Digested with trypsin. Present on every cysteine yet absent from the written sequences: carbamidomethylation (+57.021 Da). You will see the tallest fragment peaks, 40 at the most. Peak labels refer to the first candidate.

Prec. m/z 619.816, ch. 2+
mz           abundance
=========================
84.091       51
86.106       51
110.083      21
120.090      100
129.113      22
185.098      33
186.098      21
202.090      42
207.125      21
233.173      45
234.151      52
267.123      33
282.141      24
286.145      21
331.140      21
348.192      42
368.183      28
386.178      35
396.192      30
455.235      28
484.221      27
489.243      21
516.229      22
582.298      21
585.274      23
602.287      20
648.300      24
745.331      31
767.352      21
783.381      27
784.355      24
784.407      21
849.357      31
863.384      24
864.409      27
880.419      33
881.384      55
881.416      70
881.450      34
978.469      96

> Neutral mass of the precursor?
A neutral mass of 1237.617 Da follows from (m/z − 1.00728) × 2.

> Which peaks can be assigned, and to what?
{"234.151": "y2", "348.192": "y3", "582.298": "y5", "784.355": "y7", "881.416": "y8", "978.469": "y9"}

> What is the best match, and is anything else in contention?
FIPPSN[Deamidated]SFNSK
Est. probability: 90%
Not ruled out: FIPPSNSFNSK at M+1 [5%]
The 1 Da shift has two readings: isotope or deamidation.